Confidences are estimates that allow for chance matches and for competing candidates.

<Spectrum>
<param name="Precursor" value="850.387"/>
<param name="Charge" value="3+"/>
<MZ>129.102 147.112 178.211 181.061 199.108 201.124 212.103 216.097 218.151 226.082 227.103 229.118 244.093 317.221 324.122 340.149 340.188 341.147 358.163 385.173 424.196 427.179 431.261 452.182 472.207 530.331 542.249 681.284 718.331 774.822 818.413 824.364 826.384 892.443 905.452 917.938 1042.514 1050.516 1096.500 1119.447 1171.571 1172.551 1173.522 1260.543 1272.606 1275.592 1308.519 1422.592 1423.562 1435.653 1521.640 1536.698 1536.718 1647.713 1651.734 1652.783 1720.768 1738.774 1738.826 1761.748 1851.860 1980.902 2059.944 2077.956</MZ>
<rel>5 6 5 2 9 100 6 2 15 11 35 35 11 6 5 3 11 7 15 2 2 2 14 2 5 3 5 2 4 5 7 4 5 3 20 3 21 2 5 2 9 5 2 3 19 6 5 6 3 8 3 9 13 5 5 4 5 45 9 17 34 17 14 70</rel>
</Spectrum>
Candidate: DIENPEISDTYTEHSC(cam)QVNVAK
ID confidence: 99%
Not ruled out: -
Modified residues: carbamidomethylation on C16
Elemental formula: C106H165N29O42S
Calculated monoisotopic mass: 2548.1388 Da
Cleavages seen: 19 of 21
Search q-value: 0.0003
Annotated peaks:
147.112,y1
218.151,y2
317.221,y3
431.261,y4
530.331,y5
818.413,y7
905.452,y8
1042.514,y9
1171.571,y10
1272.606,y11
1435.653,y12
718.331,y12^2
1536.718,y13
1651.734,y14
826.384,y14^2
1738.774,y15
1851.860,y16
1980.902,y17
2077.956,y18
1096.500,y19^2
229.118,b2
358.163,b3
472.207,b4
129.102,y1-18
1720.768,y15-18
2059.944,y18-18
340.149,b3-18
681.284,b6-17
1260.543,b11-17
201.124,a2
199.108,internal PE-28
212.103,internal NP
216.097,internal EN-28
226.082,internal EN-18
227.103,internal PE
244.093,internal EN
340.188,internal PEI
341.147,internal ENP
542.249,internal PEISD

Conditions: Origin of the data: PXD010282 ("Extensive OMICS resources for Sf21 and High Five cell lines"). The study covers Spodoptera frugiperda and Trichoplusia ni. The sample: strain: High Five; material: cells; extract: tryptic peptides, high pH reversed-phase prefractionated; method: MaxQuant Andromeda peak list, HCD FTMS. For digestion, trypsin was used. Note that fragments of known charge are reported as if singly charged.